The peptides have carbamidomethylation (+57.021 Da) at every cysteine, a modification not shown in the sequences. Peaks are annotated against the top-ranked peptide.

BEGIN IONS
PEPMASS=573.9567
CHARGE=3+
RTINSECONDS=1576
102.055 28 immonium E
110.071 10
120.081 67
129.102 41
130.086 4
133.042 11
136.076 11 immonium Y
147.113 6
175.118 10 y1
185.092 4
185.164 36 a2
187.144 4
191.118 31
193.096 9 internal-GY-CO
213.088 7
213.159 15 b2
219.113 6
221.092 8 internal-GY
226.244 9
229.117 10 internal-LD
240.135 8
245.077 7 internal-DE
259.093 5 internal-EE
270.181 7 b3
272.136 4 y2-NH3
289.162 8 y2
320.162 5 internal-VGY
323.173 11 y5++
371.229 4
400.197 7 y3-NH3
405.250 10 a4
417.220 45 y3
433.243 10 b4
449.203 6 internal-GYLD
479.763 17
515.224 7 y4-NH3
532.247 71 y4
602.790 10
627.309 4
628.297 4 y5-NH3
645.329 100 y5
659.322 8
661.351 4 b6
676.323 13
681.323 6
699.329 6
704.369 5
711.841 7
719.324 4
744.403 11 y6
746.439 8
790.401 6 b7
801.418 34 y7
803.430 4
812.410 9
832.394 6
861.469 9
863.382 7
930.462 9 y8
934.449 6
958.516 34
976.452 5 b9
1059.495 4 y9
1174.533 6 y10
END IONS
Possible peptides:
1. IVGYLDEEGVLDQNR (prob. 99%)
Modifications: none; Formula: C74H118N20O27; Precursor error: +0.4 ppm; Share of listed intensity explained: 58%; Bonds covered: 13 of 14

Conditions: The protease here was trypsin. The measurements were made on Orbitrap Exploris 480.